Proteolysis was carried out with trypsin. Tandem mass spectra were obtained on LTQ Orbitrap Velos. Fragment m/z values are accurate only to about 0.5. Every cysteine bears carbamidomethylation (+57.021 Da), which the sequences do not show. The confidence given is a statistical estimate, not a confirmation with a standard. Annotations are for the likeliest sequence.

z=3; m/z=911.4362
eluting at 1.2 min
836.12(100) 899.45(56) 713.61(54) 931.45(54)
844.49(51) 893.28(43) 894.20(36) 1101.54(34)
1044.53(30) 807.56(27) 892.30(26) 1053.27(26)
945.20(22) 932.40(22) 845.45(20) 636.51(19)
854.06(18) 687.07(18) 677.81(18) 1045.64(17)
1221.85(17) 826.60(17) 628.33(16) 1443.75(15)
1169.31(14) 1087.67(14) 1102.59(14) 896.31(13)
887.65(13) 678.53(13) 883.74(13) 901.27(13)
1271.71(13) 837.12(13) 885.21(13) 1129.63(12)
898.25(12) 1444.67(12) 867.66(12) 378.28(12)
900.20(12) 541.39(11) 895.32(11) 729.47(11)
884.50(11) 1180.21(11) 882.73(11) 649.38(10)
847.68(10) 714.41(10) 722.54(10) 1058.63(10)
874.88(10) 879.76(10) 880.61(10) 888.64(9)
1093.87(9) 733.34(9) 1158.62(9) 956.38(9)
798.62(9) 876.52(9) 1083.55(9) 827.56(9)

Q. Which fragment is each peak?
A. {"378.28": "y4", "541.39": "y5", "628.33": "y6", "729.47": "y7", "844.49": "y8", "1101.54": "y11", "733.34": "b7", "1158.62": "b11", "1271.71": "b12", "687.07": "b13^2", "1443.75": "b14", "945.20": "b19^2", "1053.27": "b21^2", "1221.85": "b24^2", "1083.55": "y11-H2O", "713.61": "b14-H2O^2", "807.56": "b16-H2O^2", "1087.67": "b22-H2O^2", "1169.31": "b23-H2O^2", "636.51": "b12^2 or y13-H2O^2", "722.54": "b14^2 or y15-H2O^2", "836.12": "b17-H2O^2 or y17-H2O^2", "931.45": "y9 or b9", "1044.53": "y10 or b10", "845.45": "y8 13C", "1102.59": "y11 13C", "1444.67": "b14 13C"}

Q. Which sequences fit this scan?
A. [Gln->pyro-Glu]-QAQDGHLPTLNLTASTGISDTSYSGSK
Estimated probability: 99%

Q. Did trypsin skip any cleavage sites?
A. None present.

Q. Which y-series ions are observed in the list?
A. y4, y5, y6, y7, y8 and y11.

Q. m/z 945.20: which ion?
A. At m/z 945.20 the ion is b19^2, which denotes the first 19 residues (QAQDGHLPTLNLTASTGIS), charge 2+.